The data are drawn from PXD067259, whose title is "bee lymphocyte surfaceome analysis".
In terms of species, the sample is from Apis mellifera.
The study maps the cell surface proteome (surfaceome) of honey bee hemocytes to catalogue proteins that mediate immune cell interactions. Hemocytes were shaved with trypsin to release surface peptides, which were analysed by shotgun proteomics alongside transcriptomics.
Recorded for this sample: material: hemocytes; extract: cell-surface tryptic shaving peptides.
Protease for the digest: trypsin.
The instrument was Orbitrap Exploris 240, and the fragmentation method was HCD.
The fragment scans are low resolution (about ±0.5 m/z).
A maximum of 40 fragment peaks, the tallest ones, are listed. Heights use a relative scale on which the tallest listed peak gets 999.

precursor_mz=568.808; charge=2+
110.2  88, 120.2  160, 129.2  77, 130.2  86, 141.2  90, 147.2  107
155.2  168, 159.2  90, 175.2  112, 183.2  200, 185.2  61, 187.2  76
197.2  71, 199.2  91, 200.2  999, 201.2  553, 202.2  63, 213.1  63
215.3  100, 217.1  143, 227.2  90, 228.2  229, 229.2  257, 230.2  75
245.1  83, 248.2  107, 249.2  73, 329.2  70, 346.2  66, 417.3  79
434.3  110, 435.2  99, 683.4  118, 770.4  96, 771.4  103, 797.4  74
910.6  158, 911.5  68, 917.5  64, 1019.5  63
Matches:
* NILNTFWTK - 0.98
Mods: none | Matched intensity: 37% | Protein: Phenoloxidase subunit A3 (406155, A0A8U1BYZ9) | Protein positions: 446-454 | Measured neutral mass: 1135.601 Da | Residues whose order the peaks leave open: N1-I2, L3-F6
Ion assignments:
- a2, 200.2
- b2, 228.2
- imm F, 120.2
- y3, 434.3
- y2, 248.2
- y1, 147.2
- imm W, 159.2
- y1-NH3, 130.2
- y3-NH3, 417.3
- y1-H2O, 129.2